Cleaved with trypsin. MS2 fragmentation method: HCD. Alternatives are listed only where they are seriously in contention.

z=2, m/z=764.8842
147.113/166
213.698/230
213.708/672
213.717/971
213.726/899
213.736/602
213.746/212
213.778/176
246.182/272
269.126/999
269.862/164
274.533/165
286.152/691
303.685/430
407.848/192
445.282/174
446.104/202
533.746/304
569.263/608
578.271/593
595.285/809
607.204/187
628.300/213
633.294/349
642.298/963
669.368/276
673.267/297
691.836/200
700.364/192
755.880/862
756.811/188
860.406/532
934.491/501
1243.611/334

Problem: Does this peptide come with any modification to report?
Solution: No, none.

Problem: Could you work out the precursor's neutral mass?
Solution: 1527.754 Da, the result of (m/z minus 1.00728) times 2.

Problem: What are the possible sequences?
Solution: {"ERPPDHQHSAQVK": 0.99}

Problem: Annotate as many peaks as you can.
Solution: 269.13 is b(2)-NH3, 642.30 is b(11)(2+), 755.88 is precursor-H2O(2+), 595.29 is b(5), 286.15 is b(2), 569.26 is b(10)-H2O(2+), 578.27 is b(10)(2+), 860.41 is b(7), 934.49 is y(8), 633.29 is b(11)-H2O(2+), 1243.61 is y(11), 533.75 is b(9)-H2O(2+), 669.37 is y(6), 246.18 is y(2), 691.84 is b(12)(2+), 700.36 is y(12)(2+), 445.28 is y(4), 147.11 is y(1)

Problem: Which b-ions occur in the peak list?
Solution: b2, b5, b7, b10, b11 and b12.

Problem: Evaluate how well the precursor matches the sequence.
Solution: The theoretical value, m/z 764.8844, yields a relative error of -0.3 ppm.

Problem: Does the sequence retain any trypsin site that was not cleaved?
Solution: None.

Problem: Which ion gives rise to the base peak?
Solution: The annotation at m/z 269.126 is b(2)-NH3, which stands for the first 2 residues (ER), charge 1+ after loss of ammonia.